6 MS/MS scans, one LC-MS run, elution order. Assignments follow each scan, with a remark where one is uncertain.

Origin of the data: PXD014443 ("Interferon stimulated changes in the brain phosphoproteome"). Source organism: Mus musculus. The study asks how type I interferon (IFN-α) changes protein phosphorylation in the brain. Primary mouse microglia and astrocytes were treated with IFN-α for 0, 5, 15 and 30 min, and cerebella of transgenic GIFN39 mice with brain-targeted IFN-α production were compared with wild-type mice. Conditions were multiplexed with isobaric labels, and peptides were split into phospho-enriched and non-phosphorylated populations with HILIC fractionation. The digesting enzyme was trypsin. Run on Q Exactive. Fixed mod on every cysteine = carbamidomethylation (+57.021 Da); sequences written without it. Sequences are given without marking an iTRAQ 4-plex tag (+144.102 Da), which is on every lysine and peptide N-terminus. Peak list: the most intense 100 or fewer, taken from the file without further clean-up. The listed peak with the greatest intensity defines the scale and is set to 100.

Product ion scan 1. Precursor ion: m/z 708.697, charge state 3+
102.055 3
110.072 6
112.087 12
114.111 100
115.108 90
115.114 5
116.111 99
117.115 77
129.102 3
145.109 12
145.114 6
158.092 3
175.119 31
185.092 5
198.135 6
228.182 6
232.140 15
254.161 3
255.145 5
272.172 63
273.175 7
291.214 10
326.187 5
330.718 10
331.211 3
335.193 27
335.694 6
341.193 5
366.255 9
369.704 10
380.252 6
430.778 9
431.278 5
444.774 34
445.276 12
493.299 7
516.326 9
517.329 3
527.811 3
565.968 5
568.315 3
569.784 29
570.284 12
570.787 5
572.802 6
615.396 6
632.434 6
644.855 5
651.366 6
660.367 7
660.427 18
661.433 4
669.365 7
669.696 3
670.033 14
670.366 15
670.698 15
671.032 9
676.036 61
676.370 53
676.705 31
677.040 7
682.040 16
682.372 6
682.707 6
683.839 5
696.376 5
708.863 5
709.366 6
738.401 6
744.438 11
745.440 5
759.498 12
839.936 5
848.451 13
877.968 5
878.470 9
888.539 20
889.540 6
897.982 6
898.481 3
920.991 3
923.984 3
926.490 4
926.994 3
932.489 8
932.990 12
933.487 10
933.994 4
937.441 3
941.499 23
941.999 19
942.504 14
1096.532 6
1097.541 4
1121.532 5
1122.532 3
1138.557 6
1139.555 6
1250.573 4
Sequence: SVGKVEPSS(ph)Q(deam)SPGRSPR [very likely]
Fragment ions: {"102.055": "Imm-E", "112.087": "Imm-R-17", "114.111": "tag reporter", "115.108": "tag reporter", "115.114": "tag reporter", "116.111": "tag reporter", "117.115": "tag reporter", "145.109": "tag ion", "158.092": "y1-17", "175.119": "y1", "185.092": "internal PS", "232.140": "b1", "254.161": "y2-18", "255.145": "y2-17", "272.172": "y2", "273.175": "y2 M+1", "326.187": "y6-18(2+)", "330.718": "b4(2+)", "331.211": "b2", "335.193": "y6(2+)", "335.694": "y6(2+) M+1", "341.193": "y3-18", "369.704": "y7-18(2+)", "380.252": "b5(2+)", "444.774": "b6(2+)", "445.276": "b6(2+) M+1", "493.299": "b7(2+)", "527.811": "b8-18(2+)", "569.784": "y11-98(2+)", "570.284": "y11-98(2+) M+1", "570.787": "y11-98(2+) M+2", "632.434": "a4", "651.366": "y6-18", "660.427": "b4", "661.433": "b4 M+1", "676.036": "parent-98(3+)", "676.370": "parent-98(3+) M+1", "676.705": "parent-98(3+) M+2", "677.040": "parent-98(3+) M+3", "683.839": "y13-98(2+)", "738.401": "y7-18", "759.498": "b5", "848.451": "y15-98(2+)", "877.968": "b15-98(2+)", "878.470": "b15-98(2+) M+1", "888.539": "b6", "889.540": "b6 M+1", "897.982": "y16-98(2+)", "898.481": "y16-98(2+) M+1", "926.490": "b16-98(2+)", "926.994": "b16-98(2+) M+1", "1138.557": "y11-98", "1139.555": "y11-98 M+1"}

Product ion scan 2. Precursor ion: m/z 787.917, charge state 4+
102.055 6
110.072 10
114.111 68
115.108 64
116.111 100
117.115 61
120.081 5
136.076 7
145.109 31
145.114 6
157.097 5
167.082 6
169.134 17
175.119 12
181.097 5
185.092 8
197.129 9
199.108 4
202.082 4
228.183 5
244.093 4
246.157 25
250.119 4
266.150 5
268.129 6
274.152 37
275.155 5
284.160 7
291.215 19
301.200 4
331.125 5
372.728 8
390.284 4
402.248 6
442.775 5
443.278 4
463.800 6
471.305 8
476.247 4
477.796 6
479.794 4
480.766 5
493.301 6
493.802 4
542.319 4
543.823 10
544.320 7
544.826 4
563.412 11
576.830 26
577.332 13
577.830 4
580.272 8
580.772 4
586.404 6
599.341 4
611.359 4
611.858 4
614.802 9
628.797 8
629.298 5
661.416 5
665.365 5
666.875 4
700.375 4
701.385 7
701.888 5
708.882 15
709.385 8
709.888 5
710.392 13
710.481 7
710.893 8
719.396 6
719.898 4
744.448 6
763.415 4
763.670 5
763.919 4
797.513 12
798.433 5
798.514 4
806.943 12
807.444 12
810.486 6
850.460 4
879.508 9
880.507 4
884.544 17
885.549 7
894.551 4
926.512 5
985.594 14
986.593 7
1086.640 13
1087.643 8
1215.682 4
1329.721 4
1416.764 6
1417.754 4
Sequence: EPTKPLES(ph)PTSPVSNETTSSFKK with an M+1 precursor [very likely]
Fragment ions: {"102.055": "Imm-E", "114.111": "tag reporter", "115.108": "tag reporter", "116.111": "tag reporter", "117.115": "tag reporter", "120.081": "Imm-F", "145.109": "tag ion", "157.097": "internal SP-28", "167.082": "internal SP-18", "169.134": "internal PV-28", "181.097": "internal PT-18", "185.092": "internal SP", "197.129": "internal PV", "199.108": "internal PT", "202.082": "internal SN", "244.093": "internal NE", "246.157": "a1", "266.150": "internal SPV-18", "274.152": "b1", "275.155": "b1 M+1", "284.160": "internal SPV", "291.215": "y1", "331.125": "internal SNE", "372.728": "b4(2+)", "442.775": "y5(2+)", "443.278": "y5(2+) M+1", "471.305": "internal PTK", "477.796": "b6(2+)", "493.301": "y6(2+)", "493.802": "y6(2+) M+1", "542.319": "b7(2+)", "543.823": "y7(2+)", "544.320": "y7(2+) M+1", "544.826": "y7(2+) M+2", "563.412": "y2", "576.830": "b8-98(2+)", "577.332": "b8-98(2+) M+1", "577.830": "b8-98(2+) M+2", "599.341": "y8-18(2+)", "665.365": "y9(2+)", "700.375": "y10-17(2+)", "708.882": "y10(2+)", "709.385": "y10(2+) M+1", "709.888": "y10(2+) M+2", "710.481": "y3", "719.396": "b11-98(2+)", "719.898": "b11-98(2+) M+1", "744.448": "b4", "797.513": "y4", "798.433": "y12-17(2+)", "798.514": "y4 M+1", "806.943": "y12(2+)", "807.444": "y12(2+) M+1", "810.486": "internal PTKPLE", "850.460": "y13(2+)", "884.544": "y5", "885.549": "y5 M+1", "985.594": "y6", "986.593": "y6 M+1", "1086.640": "y7", "1087.643": "y7 M+1", "1215.682": "y8", "1329.721": "y9", "1416.764": "y10"}

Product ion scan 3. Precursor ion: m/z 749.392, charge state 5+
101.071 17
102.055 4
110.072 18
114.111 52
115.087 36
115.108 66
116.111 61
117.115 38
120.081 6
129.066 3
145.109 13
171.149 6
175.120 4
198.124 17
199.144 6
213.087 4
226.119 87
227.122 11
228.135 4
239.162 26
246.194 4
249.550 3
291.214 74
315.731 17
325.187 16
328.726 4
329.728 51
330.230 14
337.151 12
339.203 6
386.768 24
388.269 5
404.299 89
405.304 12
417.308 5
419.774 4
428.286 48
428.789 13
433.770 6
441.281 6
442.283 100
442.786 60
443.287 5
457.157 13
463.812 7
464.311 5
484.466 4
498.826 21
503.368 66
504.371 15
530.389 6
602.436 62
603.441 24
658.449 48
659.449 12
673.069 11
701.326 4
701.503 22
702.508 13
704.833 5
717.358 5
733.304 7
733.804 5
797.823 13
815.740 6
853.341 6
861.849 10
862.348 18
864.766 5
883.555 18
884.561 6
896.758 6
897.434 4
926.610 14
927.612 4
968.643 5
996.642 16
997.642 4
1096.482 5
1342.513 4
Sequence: KIQPQLPDEDGNHS(ph)DKEDEQPQVVVLK with an M+1 precursor [likely]; alternatively KIQPQLPDEDGN(deam)HS(ph)DKEDEQPQVVVLK [long shot]
Fragment ions (top candidate): {"101.071": "Imm-Q", "102.055": "Imm-E", "110.072": "Imm-H", "114.111": "tag reporter", "115.108": "tag reporter", "116.111": "tag reporter", "117.115": "tag reporter", "145.109": "tag ion", "171.149": "internal VV-28", "198.124": "internal QP-28", "199.144": "internal VV", "213.087": "internal PD", "226.119": "internal QP", "227.122": "internal QP M+1", "228.135": "internal QV", "291.214": "y1", "325.187": "internal PQV", "329.728": "b3(2+)", "330.230": "b3(2+) M+1", "339.203": "internal IQP", "404.299": "y2", "405.304": "y2 M+1", "417.308": "b1", "433.770": "b5-17(2+)", "442.283": "b5(2+)", "442.786": "b5(2+) M+1", "443.287": "b5(2+) M+2", "457.157": "internal PDED", "463.812": "y7(2+)", "464.311": "y7(2+) M+1", "498.826": "b6(2+)", "503.368": "y3", "504.371": "y3 M+1", "530.389": "b2", "602.436": "y4", "603.441": "y4 M+1", "658.449": "b3", "659.449": "b3 M+1", "701.503": "y5", "702.508": "y5 M+1", "883.555": "b5", "884.561": "b5 M+1", "896.758": "b19(3+)", "926.610": "y7", "927.612": "y7 M+1", "968.643": "a6", "996.642": "b6", "997.642": "b6 M+1"}

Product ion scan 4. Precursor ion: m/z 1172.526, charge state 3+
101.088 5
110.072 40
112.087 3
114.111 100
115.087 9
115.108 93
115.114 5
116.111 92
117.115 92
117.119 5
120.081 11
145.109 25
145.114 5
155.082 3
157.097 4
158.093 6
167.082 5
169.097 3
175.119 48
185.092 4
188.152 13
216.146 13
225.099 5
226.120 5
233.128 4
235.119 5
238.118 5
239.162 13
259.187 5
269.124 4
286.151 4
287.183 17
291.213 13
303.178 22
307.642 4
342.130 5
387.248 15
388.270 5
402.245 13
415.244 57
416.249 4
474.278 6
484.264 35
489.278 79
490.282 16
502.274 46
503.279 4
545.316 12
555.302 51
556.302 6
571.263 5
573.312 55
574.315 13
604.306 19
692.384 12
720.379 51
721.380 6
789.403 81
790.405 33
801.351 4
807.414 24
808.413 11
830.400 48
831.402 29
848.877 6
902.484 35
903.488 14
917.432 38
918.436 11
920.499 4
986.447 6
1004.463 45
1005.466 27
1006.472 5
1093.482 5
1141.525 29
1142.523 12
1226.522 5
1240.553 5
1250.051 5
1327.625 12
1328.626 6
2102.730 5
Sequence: AAQSAFSIPS(ph)AGGGGGPYGSQDSVHSSPEDSVGAR with an M+1 precursor [likely]; alternatively AAQSAFSIPSAGGGGGPYGS(ph)QDSVHSSPEDSVGAR with an M+1 precursor [long shot]
Fragment ions (top candidate): {"110.072": "Imm-H", "112.087": "Imm-R-17", "114.111": "tag reporter", "115.108": "tag reporter", "115.114": "tag reporter", "116.111": "tag reporter", "117.115": "tag reporter", "117.119": "tag reporter", "120.081": "Imm-F", "145.109": "tag ion", "155.082": "internal GP", "157.097": "internal VG", "158.093": "y1-17", "167.082": "internal SP-18", "175.119": "y1", "185.092": "internal SP", "188.152": "a1", "216.146": "b1", "225.099": "internal HS", "259.187": "a2", "269.124": "internal GGGP", "286.151": "y3-17", "287.183": "b2", "303.178": "y3", "342.130": "internal PED", "387.248": "a3", "402.245": "y4", "415.244": "b3", "416.249": "b3 M+1", "474.278": "a4", "484.264": "b4-18", "489.278": "y5", "490.282": "y5 M+1", "502.274": "b4", "503.279": "b4 M+1", "545.316": "a5", "555.302": "b5-18", "556.302": "b5-18 M+1", "571.263": "y11(2+)", "573.312": "b5", "574.315": "b5 M+1", "604.306": "y6", "692.384": "a6", "720.379": "b6", "721.380": "b6 M+1", "789.403": "b7-18", "790.405": "b7-18 M+1", "807.414": "b7", "808.413": "b7 M+1", "830.400": "y8", "831.402": "y8 M+1", "848.877": "y17-18(2+)", "902.484": "b8-18", "903.488": "b8-18 M+1", "917.432": "y9", "918.436": "y9 M+1", "920.499": "b8", "986.447": "y10-18", "1004.463": "y10", "1005.466": "y10 M+1", "1006.472": "y10 M+2", "1093.482": "y23-17(2+)", "1141.525": "y11", "1142.523": "y11 M+1", "1327.625": "y13", "1328.626": "y13 M+1"}

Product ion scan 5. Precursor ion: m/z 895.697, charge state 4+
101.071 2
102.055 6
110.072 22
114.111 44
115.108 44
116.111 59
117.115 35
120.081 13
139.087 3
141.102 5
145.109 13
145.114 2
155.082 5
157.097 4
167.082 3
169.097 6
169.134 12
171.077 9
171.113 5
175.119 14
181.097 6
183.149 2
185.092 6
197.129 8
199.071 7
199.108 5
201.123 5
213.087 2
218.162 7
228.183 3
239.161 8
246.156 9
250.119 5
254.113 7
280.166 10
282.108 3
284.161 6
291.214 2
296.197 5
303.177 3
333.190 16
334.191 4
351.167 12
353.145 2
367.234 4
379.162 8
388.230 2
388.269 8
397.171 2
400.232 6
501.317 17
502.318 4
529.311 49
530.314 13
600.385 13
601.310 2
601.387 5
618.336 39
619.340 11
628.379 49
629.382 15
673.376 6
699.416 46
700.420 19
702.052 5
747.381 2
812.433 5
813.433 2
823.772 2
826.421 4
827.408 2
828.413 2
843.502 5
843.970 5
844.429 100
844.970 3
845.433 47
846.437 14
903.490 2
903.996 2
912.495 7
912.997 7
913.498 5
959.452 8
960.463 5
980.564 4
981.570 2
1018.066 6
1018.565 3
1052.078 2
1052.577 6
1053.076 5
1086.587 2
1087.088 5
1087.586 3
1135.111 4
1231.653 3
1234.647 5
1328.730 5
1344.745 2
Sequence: TSPVVAPTS(ph)EPSS(ph)PLHTQLLKDPEPAFQR with an M+2 precursor [toss-up]; alternatively TSPVVAPTSEPS(ph)S(ph)PLHTQLLKDPEPAFQR with an M+2 precursor [long shot]; alternatively TSPVVAPT(ph)SEPSS(ph)PLHTQLLKDPEPAFQR with an M+2 precursor [long shot]
Fragment ions (top candidate): {"101.071": "Imm-Q", "102.055": "Imm-E", "110.072": "Imm-H", "114.111": "tag reporter", "115.108": "tag reporter", "116.111": "tag reporter", "117.115": "tag reporter", "120.081": "Imm-F", "141.102": "internal AP-28", "145.109": "tag ion", "157.097": "internal SP-28", "167.082": "internal SP-18", "169.097": "internal AP", "169.134": "internal PV-28", "171.113": "internal VA", "175.119": "y1", "181.097": "internal PT-18", "185.092": "internal SP", "197.129": "internal PV", "199.108": "internal PT", "213.087": "internal DP", "218.162": "a1", "246.156": "b1", "284.161": "internal SPV", "296.197": "internal PVV", "303.177": "y2", "333.190": "b2", "334.191": "b2 M+1", "367.234": "internal PVVA", "388.230": "internal KD", "501.317": "a4", "502.318": "a4 M+1", "529.311": "b4", "530.314": "b4 M+1", "600.385": "a5", "601.310": "y5-17", "601.387": "a5 M+1", "618.336": "y5", "619.340": "y5 M+1", "628.379": "b5", "629.382": "b5 M+1", "699.416": "b6", "700.420": "b6 M+1", "747.381": "y6", "826.421": "y7-18", "827.408": "y7-17", "828.413": "y7-17 M+1", "843.970": "y13(2+)", "844.429": "y7", "845.433": "y7 M+1", "846.437": "y7 M+2", "903.490": "y14-18(2+)", "903.996": "y14-18(2+) M+1", "912.495": "y14(2+)", "912.997": "y14(2+) M+1", "913.498": "y14(2+) M+2", "959.452": "y8", "960.463": "y8 M+1", "1052.078": "y17-98(2+)", "1052.577": "y17-98(2+) M+1", "1053.076": "y17-98(2+) M+2", "1231.653": "y9", "1344.745": "y10"}

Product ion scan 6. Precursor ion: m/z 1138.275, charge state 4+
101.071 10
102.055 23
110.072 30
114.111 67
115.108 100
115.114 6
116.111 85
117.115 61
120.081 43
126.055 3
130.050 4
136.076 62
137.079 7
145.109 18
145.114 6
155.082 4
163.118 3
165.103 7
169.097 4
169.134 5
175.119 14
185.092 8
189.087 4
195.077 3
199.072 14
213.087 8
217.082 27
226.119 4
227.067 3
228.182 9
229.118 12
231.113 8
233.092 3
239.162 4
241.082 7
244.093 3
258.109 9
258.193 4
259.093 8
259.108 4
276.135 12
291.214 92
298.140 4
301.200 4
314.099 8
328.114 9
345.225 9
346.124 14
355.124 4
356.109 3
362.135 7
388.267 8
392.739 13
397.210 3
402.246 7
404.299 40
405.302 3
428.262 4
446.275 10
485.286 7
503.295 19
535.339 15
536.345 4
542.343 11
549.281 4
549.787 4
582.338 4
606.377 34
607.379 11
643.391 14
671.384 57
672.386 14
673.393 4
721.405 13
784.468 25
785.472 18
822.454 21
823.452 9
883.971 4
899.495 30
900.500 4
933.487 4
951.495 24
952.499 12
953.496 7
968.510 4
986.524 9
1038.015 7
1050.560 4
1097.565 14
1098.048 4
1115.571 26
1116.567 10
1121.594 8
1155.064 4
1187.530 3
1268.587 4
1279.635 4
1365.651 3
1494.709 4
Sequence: LSTGPALDSEYSEEFQEDDTQS(ph)EKEQDAVETDAMIK with an M+2 precursor [toss-up]; alternatively LSTGPALDSEYSEEFQEDDT(ph)QSEKEQDAVETDAMIK with an M+2 precursor [long shot]
Fragment ions (top candidate): {"101.071": "Imm-Q", "102.055": "Imm-E", "114.111": "tag reporter", "115.108": "tag reporter", "115.114": "tag reporter", "116.111": "tag reporter", "117.115": "tag reporter", "120.081": "Imm-F", "136.076": "Imm-Y", "137.079": "Imm-Y M+1", "145.109": "tag ion", "155.082": "internal GP", "169.097": "internal PA", "189.087": "internal ST", "199.072": "internal SE-18", "217.082": "internal SE", "226.119": "internal GPA", "229.118": "internal LD", "241.082": "internal EE-18", "244.093": "internal QD", "258.109": "internal QE", "258.193": "b1", "259.093": "internal EE", "276.135": "internal FQ", "291.214": "y1", "328.114": "internal SEE-18", "345.225": "b2", "346.124": "internal SEE", "397.210": "internal PALD", "402.246": "internal EK", "404.299": "y2", "405.302": "y2 M+1", "428.262": "b3-18", "446.275": "b3", "485.286": "b4-18", "503.295": "b4", "535.339": "y3", "536.345": "y3 M+1", "582.338": "b5-18", "606.377": "y4", "607.379": "y4 M+1", "643.391": "a6", "671.384": "b6", "672.386": "b6 M+1", "673.393": "b6 M+2", "721.405": "y5", "784.468": "b7", "785.472": "b7 M+1", "822.454": "y6", "823.452": "y6 M+1", "899.495": "b8", "900.500": "b8 M+1", "933.487": "y7-18", "951.495": "y7", "952.499": "y7 M+1", "953.496": "y7 M+2", "968.510": "b9-18", "986.524": "b9", "1050.560": "y8", "1097.565": "b10-18", "1115.571": "b10", "1116.567": "b10 M+1", "1121.594": "y9", "1494.709": "b13"}